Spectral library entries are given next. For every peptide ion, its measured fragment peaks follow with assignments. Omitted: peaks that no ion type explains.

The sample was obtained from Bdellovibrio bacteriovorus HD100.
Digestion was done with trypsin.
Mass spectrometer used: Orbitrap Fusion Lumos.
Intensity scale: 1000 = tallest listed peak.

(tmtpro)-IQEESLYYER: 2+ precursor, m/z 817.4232
```text
m/z 175.119 intensiteit 700 <y1>
m/z 287.134 intensiteit 116 <y2-NH3>
m/z 304.161 intensiteit 128 <y2>
m/z 305.214 intensiteit 354 <whole tag>
m/z 387.152 intensiteit 73 <QEE internal>
m/z 390.304 intensiteit 564 <a1>
m/z 418.298 intensiteit 780 <b1>
m/z 450.197 intensiteit 249 <y3-NH3>
m/z 456.172 intensiteit 93 <YYE internal>
m/z 467.224 intensiteit 148 <y3>
m/z 474.181 intensiteit 69 <QEES internal>
m/z 546.357 intensiteit 303 <b2>
m/z 613.261 intensiteit 110 <y4-NH3>
m/z 630.288 intensiteit 176 <y4>
m/z 647.403 intensiteit 68 <a3>
m/z 675.399 intensiteit 283 <b3>
m/z 743.372 intensiteit 177 <y5>
m/z 804.440 intensiteit 345 <b4>
m/z 808.417 intensiteit 135 <p-H2O²⁺>
m/z 808.908 intensiteit 135 <p-NH3²⁺>
m/z 830.403 intensiteit 863 <y6>
m/z 863.479 intensiteit 87 <a5>
m/z 873.463 intensiteit 256 <b5-H2O>
m/z 891.472 intensiteit 536 <b5>
m/z 959.445 intensiteit 677 <y7>
m/z 976.560 intensiteit 123 <a6>
m/z 986.546 intensiteit 197 <b6-H2O>
m/z 1004.557 intensiteit 562 <b6>
m/z 1088.489 intensiteit 370 <y8>
m/z 1139.626 intensiteit 89 <a7>
m/z 1167.621 intensiteit 404 <b7>
m/z 1198.539 intensiteit 170 <y9-H2O>
m/z 1199.525 intensiteit 243 <y9-NH3>
m/z 1216.546 intensiteit 1000 <y9>
m/z 1330.673 intensiteit 139 <b8>
```
Posterior probability: 0.99

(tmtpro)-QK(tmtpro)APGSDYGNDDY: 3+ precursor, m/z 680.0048
```text
m/z 136.076 intensiteit 352 <imm Y>
m/z 182.081 intensiteit 213 <y1>
m/z 230.077 intensiteit 47 <ND internal>
m/z 231.061 intensiteit 51 <DD internal>
m/z 279.097 intensiteit 31 <y2-H2O>
m/z 287.098 intensiteit 47 <GND internal>
m/z 297.108 intensiteit 101 <y2>
m/z 305.214 intensiteit 34 <whole tag>
m/z 345.103 intensiteit 40 <NDD internal>
m/z 357.140 intensiteit 132 <PGSD internal>
m/z 402.125 intensiteit 42 <GNDD internal>
m/z 433.295 intensiteit 297 <b2²⁺>
m/z 468.809 intensiteit 983 <b3²⁺>
m/z 504.346 intensiteit 23 <K(tmtpro)A internal>
m/z 517.335 intensiteit 19 <b4²⁺>
m/z 545.846 intensiteit 110 <b5²⁺>
m/z 565.186 intensiteit 34 <y5-H2O>
m/z 589.362 intensiteit 109 <b6²⁺>
m/z 637.872 intensiteit 43 <b7-H2O²⁺>
m/z 646.876 intensiteit 1000 <b7²⁺>
m/z 728.407 intensiteit 133 <b8²⁺>
m/z 756.918 intensiteit 179 <b9²⁺>
m/z 813.939 intensiteit 65 <b10²⁺>
m/z 865.575 intensiteit 30 <b2>
m/z 871.453 intensiteit 59 <b11²⁺>
m/z 920.453 intensiteit 20 <b12-NH3²⁺>
m/z 928.965 intensiteit 64 <b12²⁺>
m/z 936.614 intensiteit 48 <b3>
m/z 1102.398 intensiteit 24 <y10>
```
Posterior probability: 0.99

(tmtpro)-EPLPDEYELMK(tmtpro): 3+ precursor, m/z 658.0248
```text
m/z 136.076 intensiteit 315 <imm Y>
m/z 213.087 intensiteit 147 <PD internal>
m/z 265.118 intensiteit 48 <EY-CO internal>
m/z 293.114 intensiteit 64 <EY internal>
m/z 305.215 intensiteit 48 <whole tag>
m/z 326.171 intensiteit 19 <LPD internal>
m/z 342.129 intensiteit 363 <PDE internal>
m/z 434.257 intensiteit 352 <b1>
m/z 451.320 intensiteit 666 <y1>
m/z 505.193 intensiteit 49 <PDEY internal>
m/z 531.309 intensiteit 100 <b2>
m/z 582.360 intensiteit 594 <y2>
m/z 616.398 intensiteit 154 <a3>
m/z 634.236 intensiteit 94 <PDEYE internal>
m/z 644.394 intensiteit 1000 <b3>
m/z 695.445 intensiteit 265 <y3>
m/z 824.489 intensiteit 92 <y4>
m/z 856.472 intensiteit 138 <b5>
m/z 957.526 intensiteit 41 <a6>
m/z 985.514 intensiteit 308 <b6>
m/z 987.546 intensiteit 22 <y5>
m/z 1148.583 intensiteit 29 <b7>
m/z 1277.627 intensiteit 48 <b8>
```
Posterior probability: 0.99

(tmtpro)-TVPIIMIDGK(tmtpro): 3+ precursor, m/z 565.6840
```text
m/z 305.214 intensiteit 143 <whole tag>
m/z 368.731 intensiteit 35 <y4²⁺>
m/z 406.262 intensiteit 125 <b1>
m/z 451.319 intensiteit 296 <y1>
m/z 477.335 intensiteit 55 <a2>
m/z 487.318 intensiteit 52 <b2-H2O>
m/z 505.330 intensiteit 544 <b2>
m/z 508.342 intensiteit 276 <y2>
m/z 602.383 intensiteit 47 <b3>
m/z 605.355 intensiteit 58 <y3-H2O>
m/z 606.343 intensiteit 185 <y3-NH3>
m/z 623.368 intensiteit 901 <y3>
m/z 687.473 intensiteit 140 <a4>
m/z 715.467 intensiteit 1000 <b4>
m/z 719.428 intensiteit 99 <y4-NH3>
m/z 736.455 intensiteit 170 <y4>
m/z 828.551 intensiteit 477 <b5>
m/z 867.497 intensiteit 52 <y5>
m/z 959.591 intensiteit 86 <b6>
```
Posterior probability: 0.99

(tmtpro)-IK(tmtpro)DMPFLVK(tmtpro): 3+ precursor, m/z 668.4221
```text
m/z 245.128 intensiteit 62 <PF internal>
m/z 305.214 intensiteit 210 <whole tag>
m/z 358.213 intensiteit 46 <PFL internal>
m/z 390.303 intensiteit 115 <a1>
m/z 418.298 intensiteit 253 <b1>
m/z 425.803 intensiteit 52 <b2²⁺>
m/z 451.320 intensiteit 745 <y1>
m/z 483.317 intensiteit 1000 <b3²⁺>
m/z 548.334 intensiteit 52 <K(tmtpro)D internal>
m/z 548.836 intensiteit 429 <b4²⁺>
m/z 550.388 intensiteit 400 <y2>
m/z 597.366 intensiteit 60 <b5²⁺>
m/z 663.471 intensiteit 223 <y3>
m/z 670.898 intensiteit 379 <b6²⁺>
m/z 727.439 intensiteit 271 <b7²⁺>
m/z 776.975 intensiteit 106 <b8²⁺>
m/z 793.485 intensiteit 110 <y8²⁺>
m/z 810.542 intensiteit 119 <y4>
m/z 907.593 intensiteit 438 <y5>
m/z 965.625 intensiteit 142 <b3>
m/z 1038.636 intensiteit 177 <y6>
m/z 1096.664 intensiteit 99 <b4>
m/z 1153.664 intensiteit 69 <y7>
m/z 1453.864 intensiteit 39 <b7>
```
Posterior probability: 0.99